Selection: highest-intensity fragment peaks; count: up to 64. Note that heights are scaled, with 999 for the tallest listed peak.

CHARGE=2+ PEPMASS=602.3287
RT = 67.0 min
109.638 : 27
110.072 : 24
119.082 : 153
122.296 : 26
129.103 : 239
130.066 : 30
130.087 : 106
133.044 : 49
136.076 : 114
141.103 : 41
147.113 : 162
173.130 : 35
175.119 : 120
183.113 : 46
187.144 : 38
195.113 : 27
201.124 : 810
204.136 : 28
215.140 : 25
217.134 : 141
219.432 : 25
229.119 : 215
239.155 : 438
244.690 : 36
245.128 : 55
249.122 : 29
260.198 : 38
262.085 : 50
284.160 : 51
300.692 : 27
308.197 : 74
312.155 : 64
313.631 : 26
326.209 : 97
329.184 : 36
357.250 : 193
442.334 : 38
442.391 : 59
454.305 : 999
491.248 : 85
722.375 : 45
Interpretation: DLTC(cam)IFPPLK
Confidence in the match: near certain, 98%
Lower-ranked matches: none
PTMs: carbamidomethylation on C4
Elemental formula: C56H90N12O15S
Theoretical neutral mass: 1202.6369 Da
Error: +4.9 ppm
From protein: tRNA N6-adenosine threonylcarbamoyltransferase (tsaD, A0A0B7GW34)
Neutral mass: 1202.643 Da
Stretches of unproven order: D1-L2, T3-F6
Fragment matches: 129.10: y1-H2O; 130.09: y1-NH3; 133.04: imm(C(cam)); 147.11: y1; 187.14: int. LT-CO; 195.11: int. PP; 201.12: a2; 215.14: int. LT; 217.13: int. FP-CO; 229.12: b2; 245.13: int. FP; 260.20: y2; 262.09: int. TC(cam); 308.20: int. PPL; 312.16: b3-H2O; 357.25: y3; 454.31: y4

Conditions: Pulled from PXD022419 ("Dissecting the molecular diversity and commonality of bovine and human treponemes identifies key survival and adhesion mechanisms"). Digestion protease: trypsin. Data were collected on Q Exactive.